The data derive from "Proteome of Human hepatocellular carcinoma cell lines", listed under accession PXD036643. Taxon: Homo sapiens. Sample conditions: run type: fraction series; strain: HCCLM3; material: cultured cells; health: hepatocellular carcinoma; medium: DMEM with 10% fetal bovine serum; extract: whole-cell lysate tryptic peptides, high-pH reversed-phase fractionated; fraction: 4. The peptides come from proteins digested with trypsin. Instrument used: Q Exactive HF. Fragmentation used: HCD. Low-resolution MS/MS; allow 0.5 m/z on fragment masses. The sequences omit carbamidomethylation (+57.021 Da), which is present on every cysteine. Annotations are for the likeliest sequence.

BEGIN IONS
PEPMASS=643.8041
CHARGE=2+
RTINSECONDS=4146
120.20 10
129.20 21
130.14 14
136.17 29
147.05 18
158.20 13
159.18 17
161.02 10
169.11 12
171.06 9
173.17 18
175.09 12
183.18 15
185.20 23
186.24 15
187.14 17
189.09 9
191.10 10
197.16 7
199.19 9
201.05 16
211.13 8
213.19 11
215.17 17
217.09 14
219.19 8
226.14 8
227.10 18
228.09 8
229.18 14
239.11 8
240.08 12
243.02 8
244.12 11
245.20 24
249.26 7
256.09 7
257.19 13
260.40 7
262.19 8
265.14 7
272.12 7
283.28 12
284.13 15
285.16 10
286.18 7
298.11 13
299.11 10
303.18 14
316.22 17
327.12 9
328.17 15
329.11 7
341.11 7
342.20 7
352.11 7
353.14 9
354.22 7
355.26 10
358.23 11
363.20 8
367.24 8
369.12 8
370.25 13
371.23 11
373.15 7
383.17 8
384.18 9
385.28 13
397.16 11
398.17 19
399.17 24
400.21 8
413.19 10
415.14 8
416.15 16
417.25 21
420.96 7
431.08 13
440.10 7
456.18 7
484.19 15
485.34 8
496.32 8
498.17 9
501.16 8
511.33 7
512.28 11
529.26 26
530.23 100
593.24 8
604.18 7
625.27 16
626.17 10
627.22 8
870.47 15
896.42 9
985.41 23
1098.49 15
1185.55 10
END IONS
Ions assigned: y1 (147.05) | immonium W (159.18) | a2 (161.02) | b2-18 (171.06) | b2 (189.09) | y2 or b3-18 (284.13) | y3 (385.28) | b4-18 (399.17) | b4-18 13C (400.21) | b4 (417.25) | y4 (498.17) | y9^2 (593.24) | y6 (870.47) | y7 (985.41) | y8 (1098.49) | y9 (1185.55)
Best candidate: TSLDWWITDK and a sodium ion in place of a proton (+21.982 Da), position not fixed by the fragments (good)
From protein: Lysosome membrane protein 2 (SCARB2, Q14108)
Location: 235-244
Organism: Homo sapiens